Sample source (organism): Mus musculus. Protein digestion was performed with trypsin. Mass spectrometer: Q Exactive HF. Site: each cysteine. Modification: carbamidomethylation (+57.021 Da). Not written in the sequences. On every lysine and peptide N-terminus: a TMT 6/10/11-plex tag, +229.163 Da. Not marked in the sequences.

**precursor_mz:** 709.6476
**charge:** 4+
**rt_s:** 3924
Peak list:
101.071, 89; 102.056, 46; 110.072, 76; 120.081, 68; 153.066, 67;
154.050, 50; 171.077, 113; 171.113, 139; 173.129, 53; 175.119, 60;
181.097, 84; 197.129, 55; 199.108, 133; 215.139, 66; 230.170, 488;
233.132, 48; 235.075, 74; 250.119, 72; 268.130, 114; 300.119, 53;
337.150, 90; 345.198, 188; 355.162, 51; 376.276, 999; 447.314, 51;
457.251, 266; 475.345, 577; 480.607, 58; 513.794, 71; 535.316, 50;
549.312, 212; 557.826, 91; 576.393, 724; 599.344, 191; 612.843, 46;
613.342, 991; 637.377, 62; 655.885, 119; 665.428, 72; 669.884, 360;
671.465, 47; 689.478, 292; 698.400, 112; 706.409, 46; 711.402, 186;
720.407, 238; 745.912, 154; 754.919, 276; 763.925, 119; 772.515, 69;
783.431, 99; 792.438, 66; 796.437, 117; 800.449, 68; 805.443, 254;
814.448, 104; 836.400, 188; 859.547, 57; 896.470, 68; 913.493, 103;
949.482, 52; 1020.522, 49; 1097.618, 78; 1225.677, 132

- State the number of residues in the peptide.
  It contains 22 residues.

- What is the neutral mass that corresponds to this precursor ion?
  (m/z − 1.00728) × 4 = 2834.561 Da.

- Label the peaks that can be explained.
  376.28 y1; 475.35 y2; 576.39 y3; 689.48 y4; 345.20 b1; 913.49 b6; 457.25 b6++; 513.79 b7++; 1097.62 b8; 549.31 b8++; 1225.68 b9; 613.34 b9++; 669.88 b10++; 720.41 b11++; 763.93 b12++; 814.45 b13++; 671.47 y4-H2O; 772.52 y5-CH4SO; 859.55 y6-CH4SO; 896.47 b6-NH3; 711.40 b11-H2O++; 754.92 b12-H2O++; 805.44 b13-H2O++; 171.11 internal TP-CO; 181.10 internal TP-H2O; 197.13 internal IT-H2O; 199.11 internal TP; 215.14 internal IT; 235.08 internal SM(ox); 300.12 internal PSD; 101.07 imm Q; 230.17 whole tag

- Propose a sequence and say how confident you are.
  DIRPSDIAQITSTPTSSM(ox)LTVK
Confidence in the match: 99%

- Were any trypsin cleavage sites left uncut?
  No missed sites.